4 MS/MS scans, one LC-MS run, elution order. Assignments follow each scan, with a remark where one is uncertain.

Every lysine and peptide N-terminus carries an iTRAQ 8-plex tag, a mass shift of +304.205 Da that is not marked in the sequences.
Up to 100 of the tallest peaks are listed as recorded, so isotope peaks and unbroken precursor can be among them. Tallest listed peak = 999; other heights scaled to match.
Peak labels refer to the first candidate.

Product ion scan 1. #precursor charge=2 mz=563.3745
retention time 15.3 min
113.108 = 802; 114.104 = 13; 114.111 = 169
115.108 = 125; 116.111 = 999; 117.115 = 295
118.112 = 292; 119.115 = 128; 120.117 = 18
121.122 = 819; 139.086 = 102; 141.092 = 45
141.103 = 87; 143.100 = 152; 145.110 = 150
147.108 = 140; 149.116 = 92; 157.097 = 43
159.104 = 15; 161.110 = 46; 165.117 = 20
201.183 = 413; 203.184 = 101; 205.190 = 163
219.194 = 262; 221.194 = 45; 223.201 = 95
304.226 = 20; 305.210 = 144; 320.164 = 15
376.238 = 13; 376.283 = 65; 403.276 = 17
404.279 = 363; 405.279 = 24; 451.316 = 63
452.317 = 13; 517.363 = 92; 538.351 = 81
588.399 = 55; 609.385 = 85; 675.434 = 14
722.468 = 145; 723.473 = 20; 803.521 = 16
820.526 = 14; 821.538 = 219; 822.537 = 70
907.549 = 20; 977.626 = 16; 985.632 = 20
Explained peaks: no assignments
Peptide: none found

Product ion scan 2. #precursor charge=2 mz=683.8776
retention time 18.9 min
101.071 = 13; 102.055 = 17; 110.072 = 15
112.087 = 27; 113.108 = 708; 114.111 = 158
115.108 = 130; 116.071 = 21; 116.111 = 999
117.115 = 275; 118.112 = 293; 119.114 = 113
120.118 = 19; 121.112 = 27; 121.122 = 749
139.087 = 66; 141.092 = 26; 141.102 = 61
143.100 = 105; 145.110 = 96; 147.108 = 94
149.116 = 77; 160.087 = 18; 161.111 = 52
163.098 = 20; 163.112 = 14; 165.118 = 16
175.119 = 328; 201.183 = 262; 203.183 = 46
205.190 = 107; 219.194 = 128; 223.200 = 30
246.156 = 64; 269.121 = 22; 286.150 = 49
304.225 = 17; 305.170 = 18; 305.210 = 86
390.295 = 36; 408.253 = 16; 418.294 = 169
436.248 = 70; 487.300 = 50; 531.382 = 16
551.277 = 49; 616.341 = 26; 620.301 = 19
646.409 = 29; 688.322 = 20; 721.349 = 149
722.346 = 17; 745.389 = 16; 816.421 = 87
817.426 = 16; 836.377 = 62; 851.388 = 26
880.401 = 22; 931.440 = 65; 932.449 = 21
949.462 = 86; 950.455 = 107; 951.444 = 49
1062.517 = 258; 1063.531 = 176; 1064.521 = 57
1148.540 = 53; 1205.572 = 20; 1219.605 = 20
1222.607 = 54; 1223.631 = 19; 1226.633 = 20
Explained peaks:
m/z 102.06: imm E
m/z 112.09: imm R-NH3
m/z 113.11: reporter ion
m/z 114.11: reporter ion
m/z 115.11: reporter ion
m/z 116.11: reporter ion
m/z 117.12: reporter ion
m/z 118.11: reporter ion
m/z 119.11: reporter ion
m/z 120.12: reporter ion
m/z 121.11: reporter ion
m/z 121.12: reporter ion
m/z 175.12: y1
m/z 286.15: y2-H2O
m/z 418.29: b1
m/z 531.38: b2
m/z 620.30: y6
m/z 646.41: b3
m/z 721.35: y7
m/z 722.35: y7 isotope
m/z 836.38: y8
m/z 949.46: y9
Peptide: LLDTSTGAER
Conf.: 85%
Other possibilities: n/a
Modifications: only the fixed ones; Formula: C50[13C]7H99N16[15N]O21; Error: -0.0 ppm; Explained intensity: 61%; Backbone bonds with an ion: 5 of 9; Residues the ladder does not order: S5-E9
Probably mixed in: MDAEEALQR (2+, m/z 683.85): y4 487.30, y5 616.34, y6 745.39, y7 816.42, b5 880.40, b6 951.44, b7 1064.52

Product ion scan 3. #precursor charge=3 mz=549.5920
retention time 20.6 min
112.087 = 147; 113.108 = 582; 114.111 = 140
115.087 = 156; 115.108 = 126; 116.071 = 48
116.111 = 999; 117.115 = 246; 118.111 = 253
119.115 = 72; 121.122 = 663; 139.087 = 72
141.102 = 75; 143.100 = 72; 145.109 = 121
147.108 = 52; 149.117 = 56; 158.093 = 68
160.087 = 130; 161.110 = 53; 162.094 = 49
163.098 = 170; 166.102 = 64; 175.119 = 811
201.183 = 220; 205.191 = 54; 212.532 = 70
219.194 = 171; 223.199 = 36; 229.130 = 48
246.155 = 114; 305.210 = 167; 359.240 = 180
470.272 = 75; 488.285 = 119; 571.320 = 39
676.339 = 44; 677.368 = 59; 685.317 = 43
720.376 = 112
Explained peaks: no assignments
Peptide: none found

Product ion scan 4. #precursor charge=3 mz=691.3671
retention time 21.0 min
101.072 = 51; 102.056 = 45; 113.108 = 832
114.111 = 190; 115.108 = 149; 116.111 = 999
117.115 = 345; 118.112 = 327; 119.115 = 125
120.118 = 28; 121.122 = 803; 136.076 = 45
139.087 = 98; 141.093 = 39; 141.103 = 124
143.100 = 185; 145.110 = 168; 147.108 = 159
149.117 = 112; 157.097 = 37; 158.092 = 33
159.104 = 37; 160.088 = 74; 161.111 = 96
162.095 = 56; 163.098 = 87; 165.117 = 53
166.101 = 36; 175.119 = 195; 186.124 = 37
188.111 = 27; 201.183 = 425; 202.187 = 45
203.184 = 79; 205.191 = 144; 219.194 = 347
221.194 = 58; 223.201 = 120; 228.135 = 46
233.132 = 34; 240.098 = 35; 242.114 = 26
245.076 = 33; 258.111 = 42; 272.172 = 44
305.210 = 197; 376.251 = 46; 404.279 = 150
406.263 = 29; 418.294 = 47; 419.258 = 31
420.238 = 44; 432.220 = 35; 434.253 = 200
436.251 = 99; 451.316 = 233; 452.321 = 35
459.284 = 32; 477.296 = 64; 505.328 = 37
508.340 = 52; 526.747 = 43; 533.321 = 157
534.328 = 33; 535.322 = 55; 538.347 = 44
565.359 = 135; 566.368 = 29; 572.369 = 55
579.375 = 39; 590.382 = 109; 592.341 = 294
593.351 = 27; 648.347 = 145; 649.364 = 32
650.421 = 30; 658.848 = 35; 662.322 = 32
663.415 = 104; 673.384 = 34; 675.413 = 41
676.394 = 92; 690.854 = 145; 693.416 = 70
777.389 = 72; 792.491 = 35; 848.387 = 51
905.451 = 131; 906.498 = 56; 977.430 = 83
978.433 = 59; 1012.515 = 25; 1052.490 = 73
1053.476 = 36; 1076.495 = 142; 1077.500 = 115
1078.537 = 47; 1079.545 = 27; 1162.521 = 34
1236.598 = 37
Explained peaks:
m/z 101.07: imm Q
m/z 102.06: imm E
m/z 113.11: reporter ion
m/z 114.11: reporter ion
m/z 115.11: reporter ion
m/z 116.11: reporter ion
m/z 117.12: reporter ion
m/z 118.11: reporter ion
m/z 119.12: reporter ion
m/z 120.12: reporter ion
m/z 121.12: reporter ion
m/z 305.21: tag ion
m/z 434.25: b1
m/z 451.32: y1
m/z 452.32: y1 isotope
m/z 505.33: a2
m/z 533.32: b2
m/z 534.33: b2 isotope
m/z 565.36: y2
m/z 648.35: b3
m/z 676.39: y3-NH3
m/z 693.42: y3
m/z 777.39: b4
m/z 792.49: y4
m/z 905.45: b5
m/z 1052.49: b6
Peptide: EVDEQM[Oxidation]LNVQNK via the M+1 peak
Conf.: 90%
Other possibilities: n/a
Modifications: oxidation on M6; Formula: C73[13C]14H147N23[15N]2O30S; Explained intensity: 49%; Backbone bonds with an ion: 10 of 11; Residues the ladder does not order: L7-N8

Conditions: Biological source: Acanthochromis polyacanthus. Whole brain proteins from AllPrep flow-through, acetone precipitated, urea lysis, trypsin digestion, Sep-Pak desalting, iTRAQ 8-plex labelling of pooled samples, SCX fractionation into 15 fractions, nanoLC-MS/MS on Q Exactive HF, positive mode, top-10 HCD, three technical replicates. Digestion of the proteins employed trypsin. Analysis was carried out on Q Exactive HF.